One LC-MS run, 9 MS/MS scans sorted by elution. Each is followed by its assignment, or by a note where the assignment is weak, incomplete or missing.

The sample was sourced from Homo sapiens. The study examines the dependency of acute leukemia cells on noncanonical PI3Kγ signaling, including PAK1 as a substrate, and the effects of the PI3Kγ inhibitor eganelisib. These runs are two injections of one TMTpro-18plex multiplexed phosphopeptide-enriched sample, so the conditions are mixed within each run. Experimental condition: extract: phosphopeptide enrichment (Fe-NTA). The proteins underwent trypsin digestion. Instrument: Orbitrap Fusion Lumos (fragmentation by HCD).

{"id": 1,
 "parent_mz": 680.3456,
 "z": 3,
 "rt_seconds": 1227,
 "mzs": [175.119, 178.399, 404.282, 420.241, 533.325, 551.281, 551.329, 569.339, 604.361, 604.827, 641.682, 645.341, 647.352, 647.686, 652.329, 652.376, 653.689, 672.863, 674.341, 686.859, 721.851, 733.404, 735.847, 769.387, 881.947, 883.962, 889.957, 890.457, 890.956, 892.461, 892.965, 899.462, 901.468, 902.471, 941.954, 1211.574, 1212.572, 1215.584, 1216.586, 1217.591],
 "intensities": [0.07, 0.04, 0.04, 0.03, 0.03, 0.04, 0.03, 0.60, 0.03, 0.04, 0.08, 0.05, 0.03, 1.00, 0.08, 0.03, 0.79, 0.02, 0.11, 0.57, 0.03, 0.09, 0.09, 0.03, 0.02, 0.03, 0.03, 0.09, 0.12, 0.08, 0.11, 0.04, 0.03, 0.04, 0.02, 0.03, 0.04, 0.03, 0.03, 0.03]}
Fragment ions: 647.686 prec-H3PO4+++; 569.339 y5; 686.859 b12-H3PO4++; 674.341 prec-H2O+++; 735.847 b12++; 733.404 b4; 175.119 y1; 645.341 b11++; 404.282 b1; 604.827 y13-H3PO4++; 652.376 y6-H3PO4; 533.325 b2; 604.361 b3; 551.329 y5-H2O; 769.387 y16-H3PO4++; 883.962 b16-H3PO4++
Peptide: (+304.21)-VEAEAGGSGART(+79.97)PPLSR
Confidence: good
Taxon: Homo sapiens

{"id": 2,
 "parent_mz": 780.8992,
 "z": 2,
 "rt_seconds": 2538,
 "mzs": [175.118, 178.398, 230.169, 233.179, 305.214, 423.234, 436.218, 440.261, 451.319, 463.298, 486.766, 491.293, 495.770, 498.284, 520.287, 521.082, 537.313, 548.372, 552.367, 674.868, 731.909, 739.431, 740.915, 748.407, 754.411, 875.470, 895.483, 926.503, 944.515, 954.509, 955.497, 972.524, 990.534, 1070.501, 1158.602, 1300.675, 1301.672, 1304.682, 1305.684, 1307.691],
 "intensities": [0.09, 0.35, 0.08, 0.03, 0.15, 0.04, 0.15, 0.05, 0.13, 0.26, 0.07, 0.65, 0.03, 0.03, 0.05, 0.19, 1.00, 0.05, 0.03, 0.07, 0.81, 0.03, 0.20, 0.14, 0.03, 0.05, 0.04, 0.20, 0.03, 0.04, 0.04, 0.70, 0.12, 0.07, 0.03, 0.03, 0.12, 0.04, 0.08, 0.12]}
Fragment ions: 537.313 y5; 731.909 prec-H3PO4++; 972.524 y10-H3PO4; 491.293 b1; 463.298 a1; 926.503 b6-H3PO4; 305.214 tag ion; 175.118 y1; 486.766 y10-H3PO4++; 1070.501 y10; 520.287 y5-NH3; 875.470 y9-H3PO4; 440.261 y4; 423.234 y4-NH3
Peptide: (+304.21)-WPPTAS(+79.97)PPPAR
Confidence: good
Taxon: Homo sapiens

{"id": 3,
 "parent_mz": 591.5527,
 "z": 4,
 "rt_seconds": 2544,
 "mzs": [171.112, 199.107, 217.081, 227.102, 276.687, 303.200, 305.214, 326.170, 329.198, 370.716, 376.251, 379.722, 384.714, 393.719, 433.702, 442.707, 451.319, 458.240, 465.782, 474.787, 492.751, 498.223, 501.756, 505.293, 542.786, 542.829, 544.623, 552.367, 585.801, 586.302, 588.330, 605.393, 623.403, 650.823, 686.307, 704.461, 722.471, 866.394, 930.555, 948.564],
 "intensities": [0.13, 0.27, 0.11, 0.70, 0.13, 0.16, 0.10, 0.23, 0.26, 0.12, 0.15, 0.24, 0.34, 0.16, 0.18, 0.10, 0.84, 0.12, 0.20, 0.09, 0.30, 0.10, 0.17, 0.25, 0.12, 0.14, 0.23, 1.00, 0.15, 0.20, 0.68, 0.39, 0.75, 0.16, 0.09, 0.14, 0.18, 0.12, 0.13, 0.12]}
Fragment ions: 552.367 y2; 451.319 y1; 623.403 y3; 227.102 internal-EP; 588.330 b3-H3PO4; 605.393 y3-H2O; 199.107 internal-PT; 505.293 b2; 326.170 internal-PEV; 465.782 y6-H2O++; 722.471 y4; 303.200 y3-H2O++; 376.251 b1; 704.461 y4-H2O; 930.555 y6-H2O; 171.112 internal-VA; 276.687 y2++; 948.564 y6; 866.394 b5-H2O; 217.081 internal-ES; 305.214 tag ion; 686.307 b3; 474.787 y6++
Peptide: (+304.21)-AET(+79.97)PTESVSEPEVATK(+304.21)
Confidence: firm
Taxon: Homo sapiens

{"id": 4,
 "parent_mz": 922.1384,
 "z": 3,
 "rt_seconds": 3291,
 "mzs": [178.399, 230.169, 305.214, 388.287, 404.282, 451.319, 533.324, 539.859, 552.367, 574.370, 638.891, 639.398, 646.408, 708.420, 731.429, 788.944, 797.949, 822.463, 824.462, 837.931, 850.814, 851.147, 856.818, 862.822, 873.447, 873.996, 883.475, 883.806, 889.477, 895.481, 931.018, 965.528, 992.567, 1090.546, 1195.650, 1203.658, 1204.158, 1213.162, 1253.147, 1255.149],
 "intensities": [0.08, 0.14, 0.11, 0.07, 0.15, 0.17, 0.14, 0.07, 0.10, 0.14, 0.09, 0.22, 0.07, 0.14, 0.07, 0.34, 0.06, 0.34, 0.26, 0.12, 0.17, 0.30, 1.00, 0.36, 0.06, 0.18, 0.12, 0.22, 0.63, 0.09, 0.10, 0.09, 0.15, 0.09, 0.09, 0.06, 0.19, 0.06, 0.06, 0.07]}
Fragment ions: 889.477 prec-H3PO4+++; 822.463 y5-H3PO4; 788.944 b9-H3PO4++; 824.462 b10-H3PO4++; 639.398 y3; 873.996 b11-H3PO4++; 451.319 y1; 404.282 b1; 992.567 y7-H3PO4; 574.370 b5-H3PO4++; 533.324 b2; 708.420 y4-H3PO4; 837.931 b9++; 305.214 tag ion; 931.018 b12-H3PO4++; 552.367 y2; 638.891 b6-H3PO4++; 1090.546 y7; 731.429 b8-H3PO4++; 646.408 b3; 539.859 b4++; 873.447 b10++
Peptide: (+304.21)-VELK(+304.21)S(+79.97)EANDAVNS(+79.97)STK(+304.21)
Confidence: good
Other candidates: (+304.21)-VELK(+304.21)S(+79.97)EANDAVNSS(+79.97)TK(+304.21) - speculative
Taxon: Homo sapiens

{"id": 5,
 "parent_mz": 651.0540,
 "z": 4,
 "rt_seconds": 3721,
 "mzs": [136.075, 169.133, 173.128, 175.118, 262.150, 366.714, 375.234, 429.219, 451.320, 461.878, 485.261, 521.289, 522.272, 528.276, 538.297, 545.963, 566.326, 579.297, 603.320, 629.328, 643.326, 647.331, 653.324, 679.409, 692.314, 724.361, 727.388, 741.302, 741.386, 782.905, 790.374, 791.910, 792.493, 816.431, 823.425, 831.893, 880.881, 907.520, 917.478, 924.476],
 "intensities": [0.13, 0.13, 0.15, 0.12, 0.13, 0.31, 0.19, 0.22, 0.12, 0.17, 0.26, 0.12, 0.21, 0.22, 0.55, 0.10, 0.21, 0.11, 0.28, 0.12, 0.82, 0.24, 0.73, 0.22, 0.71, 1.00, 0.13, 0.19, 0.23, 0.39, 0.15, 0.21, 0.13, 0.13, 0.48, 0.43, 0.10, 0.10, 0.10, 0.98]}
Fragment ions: 724.361 y6; 924.476 y8; 653.324 y5; 692.314 b10-H3PO4++; 538.297 y4; 823.425 y7; 647.331 b4-H3PO4; 375.234 y3; 741.302 b10++; 790.374 b12-H3PO4++; 136.075 immonium Y; 262.150 y2; 175.118 y1; 521.289 b2; 880.881 b13-H2O++
Peptide: (+304.21)-TDGS(+79.97)IS(+79.97)GDRQPVTVADYISR
Confidence: good
Other candidates: (+304.21)-T(+79.97)DGSIS(+79.97)GDRQPVTVADYISR - speculative
Taxon: Homo sapiens

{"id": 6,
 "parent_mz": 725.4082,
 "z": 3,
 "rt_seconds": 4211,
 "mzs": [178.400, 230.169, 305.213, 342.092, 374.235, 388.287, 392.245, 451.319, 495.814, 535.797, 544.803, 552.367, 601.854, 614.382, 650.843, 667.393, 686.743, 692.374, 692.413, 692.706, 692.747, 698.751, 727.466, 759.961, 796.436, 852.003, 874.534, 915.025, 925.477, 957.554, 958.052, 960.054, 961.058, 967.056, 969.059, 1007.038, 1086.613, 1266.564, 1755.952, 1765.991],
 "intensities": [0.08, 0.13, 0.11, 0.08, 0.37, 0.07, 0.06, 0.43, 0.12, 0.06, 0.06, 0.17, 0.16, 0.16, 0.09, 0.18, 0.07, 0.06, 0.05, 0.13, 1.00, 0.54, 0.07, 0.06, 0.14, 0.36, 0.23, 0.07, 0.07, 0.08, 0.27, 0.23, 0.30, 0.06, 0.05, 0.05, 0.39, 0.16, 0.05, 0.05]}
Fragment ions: 692.747 prec-H3PO4+++; 451.319 y1; 1086.613 y6; 852.003 y9++; 874.534 y4; 601.854 b6-H3PO4++; 614.382 y2; 495.814 b4-H3PO4++; 305.213 tag ion; 650.843 b6++; 727.466 y3; 535.797 b4-H2O++; 544.803 b4++; 759.961 y7++
Peptide: (+304.21)-S(+79.97)PSK(+304.21)PDFLYK(+304.21)
Confidence: good
Taxon: Homo sapiens

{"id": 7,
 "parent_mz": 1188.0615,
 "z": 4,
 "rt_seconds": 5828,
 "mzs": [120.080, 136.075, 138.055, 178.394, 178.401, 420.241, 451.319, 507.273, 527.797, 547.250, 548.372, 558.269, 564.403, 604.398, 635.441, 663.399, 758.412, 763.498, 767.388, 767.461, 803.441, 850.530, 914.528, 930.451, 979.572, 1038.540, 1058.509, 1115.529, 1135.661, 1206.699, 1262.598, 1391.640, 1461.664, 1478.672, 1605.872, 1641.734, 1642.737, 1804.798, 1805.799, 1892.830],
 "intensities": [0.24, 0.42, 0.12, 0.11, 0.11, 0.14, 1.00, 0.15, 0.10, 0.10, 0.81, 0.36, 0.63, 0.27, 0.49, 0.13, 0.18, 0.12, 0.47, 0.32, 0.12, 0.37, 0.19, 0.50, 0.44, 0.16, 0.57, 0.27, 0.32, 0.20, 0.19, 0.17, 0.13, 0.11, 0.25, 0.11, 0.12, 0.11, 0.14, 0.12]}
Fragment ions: 451.319 y1; 564.403 y2; 1058.509 b6; 930.451 b5; 635.441 y3; 767.388 b4; 979.572 y6; 136.075 immonium Y; 850.530 y5; 1135.661 y8; 1115.529 b7; 1605.872 y13; 120.080 immonium F; 1206.699 y9; 1262.598 b8; 1391.640 b9; 507.273 b2; 420.241 b1; 1805.799 b12 isotope; 803.441 y13++; 1642.737 b11 isotope; 763.498 y4; 1478.672 b10; 1641.734 b11; 1804.798 b12; 547.250 internal-PSYAQ
Peptide: (+304.21)-DSPYYQGFESYYSPSYAQSS(+79.97)PGALNPSSQAGVESQALK(+304.21)
Confidence: tentative
Other candidates: (+304.21)-DSPYYQGFESYYS(+79.97)PSYAQSSPGALNPSSQAGVESQALK(+304.21) - tentative; (+304.21)-DSPYYQGFESYYSPS(+79.97)YAQSSPGALNPSSQAGVESQALK(+304.21) - speculative; (+304.21)-DSPYYQGFESYYSPSYAQS(+79.97)SPGALNPSSQAGVESQALK(+304.21) - speculative
Taxon: Homo sapiens

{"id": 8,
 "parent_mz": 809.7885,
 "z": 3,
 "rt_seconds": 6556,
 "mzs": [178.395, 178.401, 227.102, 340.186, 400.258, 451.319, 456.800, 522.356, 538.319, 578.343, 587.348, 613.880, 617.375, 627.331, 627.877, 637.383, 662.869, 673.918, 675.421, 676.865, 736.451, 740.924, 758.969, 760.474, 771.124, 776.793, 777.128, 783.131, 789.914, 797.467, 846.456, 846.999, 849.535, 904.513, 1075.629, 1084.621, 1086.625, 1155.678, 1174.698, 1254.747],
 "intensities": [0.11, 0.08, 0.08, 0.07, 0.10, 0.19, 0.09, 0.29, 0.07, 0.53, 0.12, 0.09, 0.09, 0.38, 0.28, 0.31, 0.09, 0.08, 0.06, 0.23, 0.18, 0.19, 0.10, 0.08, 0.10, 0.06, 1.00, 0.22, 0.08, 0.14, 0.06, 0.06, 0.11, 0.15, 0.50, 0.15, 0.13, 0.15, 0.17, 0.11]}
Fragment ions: 777.128 prec-H3PO4+++; 578.343 b8-H3PO4++; 1075.629 y7; 627.331 b8++; 637.383 y3; 522.356 y2; 627.877 b9-H3PO4++; 676.865 b9++; 740.924 b11-H3PO4++; 451.319 y1; 736.451 y4; 1174.698 y8; 904.513 b14-H3PO4++; 1155.678 b8-H3PO4; 797.467 b12-H3PO4++; 1254.747 b9-H3PO4; 849.535 y5; 400.258 b5-H3PO4++; 456.800 b6-H3PO4++; 227.102 internal-PE; 789.914 b11++; 538.319 y7++; 340.186 internal-PEL; 846.999 b13-H3PO4++; 846.456 b12++
Peptide: (+304.21)-VGRLS(+79.97)LQDVPELVDAK(+304.21)
Confidence: firm
Taxon: Homo sapiens

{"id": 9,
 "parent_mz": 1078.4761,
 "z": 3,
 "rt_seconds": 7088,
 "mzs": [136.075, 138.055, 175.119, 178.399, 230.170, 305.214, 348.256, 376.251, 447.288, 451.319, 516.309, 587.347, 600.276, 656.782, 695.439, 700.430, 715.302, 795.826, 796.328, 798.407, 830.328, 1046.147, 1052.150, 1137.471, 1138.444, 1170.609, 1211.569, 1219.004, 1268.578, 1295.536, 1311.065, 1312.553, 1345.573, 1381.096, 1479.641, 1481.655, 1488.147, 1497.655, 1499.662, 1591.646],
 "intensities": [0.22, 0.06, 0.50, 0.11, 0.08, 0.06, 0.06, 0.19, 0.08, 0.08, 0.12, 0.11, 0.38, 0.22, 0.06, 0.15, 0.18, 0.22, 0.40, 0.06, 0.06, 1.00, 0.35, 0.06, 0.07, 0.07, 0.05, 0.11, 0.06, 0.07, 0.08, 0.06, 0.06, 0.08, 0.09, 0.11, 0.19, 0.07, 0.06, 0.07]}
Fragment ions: 175.119 y1; 796.328 y11++ isotope; 600.276 y4; 656.782 y9++; 136.075 immonium Y; 795.826 y11++; 376.251 b1; 715.302 y5; 700.430 b5-H3PO4; 516.309 b3-H3PO4; 587.347 b4-H3PO4; 447.288 b2; 1295.536 y9-NH3; 1170.609 b9-H3PO4; 305.214 tag ion; 830.328 y6; 798.407 b5; 1312.553 y9; 348.256 a1; 1268.578 b9
Peptide: (+304.21)-AAS(+79.97)AIYSGYIFDYDYYRDDFYDR
Confidence: firm
Taxon: Homo sapiens